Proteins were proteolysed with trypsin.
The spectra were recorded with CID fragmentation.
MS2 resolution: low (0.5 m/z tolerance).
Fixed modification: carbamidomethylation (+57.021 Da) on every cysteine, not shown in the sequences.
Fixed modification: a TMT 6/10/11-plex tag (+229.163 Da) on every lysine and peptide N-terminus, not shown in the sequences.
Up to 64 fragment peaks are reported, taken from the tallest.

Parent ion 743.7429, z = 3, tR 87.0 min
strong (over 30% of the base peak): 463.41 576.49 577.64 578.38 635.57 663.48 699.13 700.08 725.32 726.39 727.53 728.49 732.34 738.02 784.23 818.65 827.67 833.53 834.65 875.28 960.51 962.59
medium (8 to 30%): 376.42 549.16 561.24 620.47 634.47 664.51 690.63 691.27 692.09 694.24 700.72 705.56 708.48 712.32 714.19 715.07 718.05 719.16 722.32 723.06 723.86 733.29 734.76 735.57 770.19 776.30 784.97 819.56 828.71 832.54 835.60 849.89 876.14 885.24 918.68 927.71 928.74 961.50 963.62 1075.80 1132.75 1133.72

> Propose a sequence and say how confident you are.
SEDTAVQHGLEGLSISK, firm

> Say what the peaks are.
m/z 376.42: y1
m/z 463.41: y2
m/z 561.24: b3
m/z 576.49: y3
m/z 634.47: b10 2+
m/z 635.57: y10 2+
m/z 663.48: y4
m/z 664.51: y4 13C
m/z 699.13: b11 2+
m/z 727.53: b12 2+
m/z 738.02: precursor-H2O 3+
m/z 784.23: b13 2+
m/z 827.67: b14 2+
m/z 832.54: b6
m/z 833.53: y6
m/z 834.65: y6 13C
m/z 918.68: b16-H2O 2+
m/z 927.71: b16 2+
m/z 960.51: b7
m/z 961.50: b7 13C
m/z 962.59: y7
m/z 963.62: y7 13C
m/z 1075.80: y8
m/z 1132.75: y9
m/z 1133.72: y9 13C

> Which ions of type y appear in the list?
y1, y2, y3, y4, y6, y7, y8, y9 and y10.

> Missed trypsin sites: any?
No, none.